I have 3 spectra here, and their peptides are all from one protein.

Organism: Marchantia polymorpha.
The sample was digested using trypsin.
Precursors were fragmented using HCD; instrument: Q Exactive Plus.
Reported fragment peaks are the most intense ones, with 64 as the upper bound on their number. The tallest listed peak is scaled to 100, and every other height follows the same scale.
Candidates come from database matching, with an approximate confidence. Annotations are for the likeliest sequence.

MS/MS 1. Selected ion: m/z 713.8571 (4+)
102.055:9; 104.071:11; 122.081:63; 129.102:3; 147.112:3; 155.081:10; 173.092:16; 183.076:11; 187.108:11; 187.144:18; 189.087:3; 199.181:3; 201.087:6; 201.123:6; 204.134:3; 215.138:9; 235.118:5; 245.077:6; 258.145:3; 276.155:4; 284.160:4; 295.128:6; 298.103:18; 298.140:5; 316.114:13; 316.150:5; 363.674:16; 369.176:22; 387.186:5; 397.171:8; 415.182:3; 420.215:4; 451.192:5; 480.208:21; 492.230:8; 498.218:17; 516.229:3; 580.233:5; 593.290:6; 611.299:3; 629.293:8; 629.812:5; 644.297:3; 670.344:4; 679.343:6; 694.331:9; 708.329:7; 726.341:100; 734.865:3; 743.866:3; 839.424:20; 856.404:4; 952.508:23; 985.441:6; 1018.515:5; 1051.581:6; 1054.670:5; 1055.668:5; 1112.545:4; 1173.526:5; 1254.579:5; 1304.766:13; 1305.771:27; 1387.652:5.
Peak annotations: 147.112 (y1+ +K); 276.155 (y2+ +E); 492.230 (y4+ +SE); 629.293 (y5+ +H); 726.341 (y6+ +P); 363.674 (y6++); 839.424 (y7+ +I); 420.215 (y7++); 952.508 (y8+ +L); 1051.581 (y9+ +V); 1018.515 (y18++); 679.343 (y18+++); 201.087 (b2+ +EA); 316.114 (b3+ +D); 415.182 (b4+ +V); 516.229 (b5+ +T); 743.866 (b14++); 129.102 (y1-H2O+); 258.145 (y2-H2O+); 387.186 (y3-H2O+); 708.329 (y6-H2O+); 183.076 (b2-H2O+); 298.103 (b3-H2O+); 397.171 (b4-H2O+); 498.218 (b5-H2O+); 611.299 (b6-H2O+); 1254.579 (b12-H2O+); 734.865 (b14-H2O++); 102.055 (a1+); 173.092 (a2+); 187.144 (internal TI-CO); 189.087 (internal ST); 201.123 (internal VT); 215.138 (internal TI); 235.118 (internal PH); 245.077 (internal DE); 298.140 (internal DVT-H2O); 316.150 (internal DVT); 451.192 (internal PHSE); 580.233 (internal PHSEE); 670.344 (internal PDKDLT)
Possible identities: {"EADVTISTPDKDLTADEVLIPHSEEK": "99%"}

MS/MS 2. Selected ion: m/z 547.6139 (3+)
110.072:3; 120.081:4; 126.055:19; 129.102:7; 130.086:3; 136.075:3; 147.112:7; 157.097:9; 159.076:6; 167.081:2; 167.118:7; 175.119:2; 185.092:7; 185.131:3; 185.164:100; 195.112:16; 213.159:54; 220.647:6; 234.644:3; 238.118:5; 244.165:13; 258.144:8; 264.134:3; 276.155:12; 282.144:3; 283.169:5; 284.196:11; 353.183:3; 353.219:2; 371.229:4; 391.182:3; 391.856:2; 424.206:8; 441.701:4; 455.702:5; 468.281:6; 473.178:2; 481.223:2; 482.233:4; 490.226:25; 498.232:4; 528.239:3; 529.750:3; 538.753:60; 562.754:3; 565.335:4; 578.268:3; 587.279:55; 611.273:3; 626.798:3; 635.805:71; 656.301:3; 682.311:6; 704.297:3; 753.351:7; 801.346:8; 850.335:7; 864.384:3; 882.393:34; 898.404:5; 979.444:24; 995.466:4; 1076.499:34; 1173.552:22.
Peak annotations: 147.112 (y1+ +K); 276.155 (y2+ +E); 391.182 (y3+ +D); 528.239 (y4+ +H); 656.301 (y5+ +Q); 882.393 (y7+ +PE); 441.701 (y7++); 979.444 (y8+ +P); 490.226 (y8++); 1076.499 (y9+ +P); 538.753 (y9++); 1173.552 (y10+ +P); 587.279 (y10++); 635.805 (y11++ +P); 213.159 (b2+ +VI); 284.196 (b3+ +A); 371.229 (b4+ +S); 468.281 (b5+ +P); 565.335 (b6+ +P); 129.102 (y1-H2O+); 130.086 (y1-NH3+); 258.144 (y2-H2O+); 864.384 (y7-H2O+); 481.223 (y8-H2O++); 529.750 (y9-H2O++); 626.798 (y11-H2O++); 353.219 (b4-H2O+); 185.164 (a2+); 157.097 (internal SP-CO); 159.076 (internal AS); 167.081 (internal SP-H2O); 167.118 (internal PP-CO); 185.092 (internal SP); 195.112 (internal PP); 264.134 (internal SPP-H2O); 282.144 (internal SPP); 353.183 (internal ASPP); 704.297 (internal PPEQHD); 110.072 (imm(H))
Possible identities: {"VIASPPPPPEQHDEK": "99%"}

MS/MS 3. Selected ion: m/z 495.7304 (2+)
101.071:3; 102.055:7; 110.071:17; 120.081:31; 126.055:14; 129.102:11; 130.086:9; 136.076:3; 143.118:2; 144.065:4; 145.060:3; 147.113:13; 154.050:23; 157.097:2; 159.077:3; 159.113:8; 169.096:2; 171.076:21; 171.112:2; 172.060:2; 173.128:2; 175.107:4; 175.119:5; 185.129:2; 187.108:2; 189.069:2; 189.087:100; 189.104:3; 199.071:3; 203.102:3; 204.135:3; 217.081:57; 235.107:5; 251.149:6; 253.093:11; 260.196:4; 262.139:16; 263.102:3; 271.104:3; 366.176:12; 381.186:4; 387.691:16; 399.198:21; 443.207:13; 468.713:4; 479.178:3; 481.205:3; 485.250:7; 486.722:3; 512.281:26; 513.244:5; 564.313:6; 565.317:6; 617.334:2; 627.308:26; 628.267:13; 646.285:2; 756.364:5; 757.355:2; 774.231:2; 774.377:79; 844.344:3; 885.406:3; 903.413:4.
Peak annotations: 147.113 (y1+ +K); 262.139 (y2+ +D); 399.198 (y3+ +H); 512.281 (y4+ +L); 627.308 (y5+ +D); 774.377 (y6+ +F); 387.691 (y6++); 903.413 (y7+ +E); 217.081 (b2+ +SE); 479.178 (b4+ +FD); 844.344 (b7+ +LHD); 129.102 (y1-H2O+); 130.086 (y1-NH3+); 381.186 (y3-H2O+); 756.364 (y6-H2O+); 757.355 (y6-NH3+); 885.406 (y7-H2O+); 443.207 (y7-H2O++); 199.071 (b2-H2O+); 189.087 (a2+); 486.722 (precursor-H2O++); 235.107 (internal FD-CO); 251.149 (internal LH); 253.093 (internal HD); 263.102 (internal FD); 366.176 (internal DLH); 481.205 (internal DLHD); 513.244 (internal FDLH); 102.055 (imm(E)); 110.071 (imm(H)); 120.081 (imm(F))
Possible identities: {"SEFDLHDK": "99%"}

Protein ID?
Uncharacterized protein (AXG93_2381s1380, A0A176VQ56).